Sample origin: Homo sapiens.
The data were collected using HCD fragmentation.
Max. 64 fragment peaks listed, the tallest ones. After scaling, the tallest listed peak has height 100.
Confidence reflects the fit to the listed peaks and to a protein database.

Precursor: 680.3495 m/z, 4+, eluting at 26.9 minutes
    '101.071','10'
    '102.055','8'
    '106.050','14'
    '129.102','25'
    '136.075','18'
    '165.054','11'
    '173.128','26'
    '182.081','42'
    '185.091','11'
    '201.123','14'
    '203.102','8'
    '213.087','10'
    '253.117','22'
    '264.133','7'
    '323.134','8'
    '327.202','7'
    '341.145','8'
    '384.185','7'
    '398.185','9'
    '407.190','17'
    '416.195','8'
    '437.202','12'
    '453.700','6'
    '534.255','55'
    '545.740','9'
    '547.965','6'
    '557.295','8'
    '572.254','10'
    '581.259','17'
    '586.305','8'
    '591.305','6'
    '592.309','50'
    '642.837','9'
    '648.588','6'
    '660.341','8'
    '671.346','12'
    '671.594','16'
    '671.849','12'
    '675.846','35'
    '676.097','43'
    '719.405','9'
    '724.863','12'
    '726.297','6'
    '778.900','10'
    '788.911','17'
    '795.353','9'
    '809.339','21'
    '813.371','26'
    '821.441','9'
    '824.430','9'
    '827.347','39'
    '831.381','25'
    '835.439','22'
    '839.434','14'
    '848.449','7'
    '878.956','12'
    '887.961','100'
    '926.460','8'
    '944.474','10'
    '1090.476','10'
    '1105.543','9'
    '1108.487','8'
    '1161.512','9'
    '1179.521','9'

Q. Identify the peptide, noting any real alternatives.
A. ETQEKNTLPTKETIEQEKRSEIS (99%)

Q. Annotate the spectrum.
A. 106.050: y1, 591.305: y5, 719.405: y6, 848.449: y7, 1105.543: y9, 660.341: y11^2, 724.863: y12^2, 788.911: y13^2, 839.434: y14^2, 887.961: y15^2, 592.309: y15^3, 831.381: b7, 416.195: b7^2, 944.474: b8, 201.123: y2-18, 878.956: y15-18^2, 213.087: b2-18, 341.145: b3-18, 813.371: b7-18, 407.190: b7-18^2, 926.460: b8-18, 102.055: a1, 203.102: a2, 675.846: precursor-18^4, 676.097: precursor-17^4, 327.202: internal PTK, 557.295: internal PTKET, 101.071: imm. Q

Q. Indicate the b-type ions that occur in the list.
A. b7 and b8.

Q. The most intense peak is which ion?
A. Identity of m/z 887.961: y15^2 - the last 15 residues (PTKETIEQEKRSEIS), charge 2+.

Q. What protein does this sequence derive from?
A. Thymosin beta-10 (TMSB10, P63313), residues 22 to 44.

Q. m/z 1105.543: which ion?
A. m/z: 1105.543 | Ion: y9 | Description: the last 9 residues (EQEKRSEIS), charge 1+